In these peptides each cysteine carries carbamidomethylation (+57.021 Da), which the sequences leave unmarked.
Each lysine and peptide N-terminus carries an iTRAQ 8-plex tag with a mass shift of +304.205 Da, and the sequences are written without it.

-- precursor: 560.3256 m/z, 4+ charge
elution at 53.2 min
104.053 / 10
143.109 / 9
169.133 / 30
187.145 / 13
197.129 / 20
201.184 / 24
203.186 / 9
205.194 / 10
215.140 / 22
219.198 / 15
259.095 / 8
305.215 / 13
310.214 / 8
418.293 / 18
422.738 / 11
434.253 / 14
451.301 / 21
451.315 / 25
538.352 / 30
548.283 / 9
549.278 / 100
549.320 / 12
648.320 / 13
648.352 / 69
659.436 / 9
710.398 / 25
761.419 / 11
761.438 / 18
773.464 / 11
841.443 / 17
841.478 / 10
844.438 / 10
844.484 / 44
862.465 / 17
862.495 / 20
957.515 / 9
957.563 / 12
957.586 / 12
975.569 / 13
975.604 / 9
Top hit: EDVLTLLLPVMGDSK
How sure: secure
PTMs: only the fixed ones; Theoretical neutral mass: 2237.2802 Da; Error: -3.1 ppm; Share of listed intensity explained: 66%; Bond coverage: 10 of 14; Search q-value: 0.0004; Source protein: 26S proteasome non-ATPase regulatory subunit 2 (PSMD2, A0ABI7YNY0); Residues: 480-494; Neutral mass: 2237.273 Da
Annotation:
- 451.315: y1
- 538.352: y2
- 710.398: y4
- 841.443: y5
- 434.253: b1
- 549.278: b2
- 648.352: b3
- 761.438: b4
- 862.495: b5
- 975.569: b6
- 844.484: b5-H2O
- 957.563: b6-H2O
- 169.133: int(PV-CO)
- 187.145: int(LT-CO)
- 197.129: int(PV)
- 215.140: int(LT)
- 310.214: int(LPV)
- 104.053: M immonium
- 305.215: whole tag

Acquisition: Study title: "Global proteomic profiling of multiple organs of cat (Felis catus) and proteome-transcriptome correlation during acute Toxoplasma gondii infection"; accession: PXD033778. The sample was prepared from Felis catus. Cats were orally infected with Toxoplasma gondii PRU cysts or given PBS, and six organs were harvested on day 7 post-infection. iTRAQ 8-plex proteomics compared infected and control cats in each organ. Experimental condition: time: 7 days post-infection. Digestion was done with trypsin. Measured on TripleTOF 5600.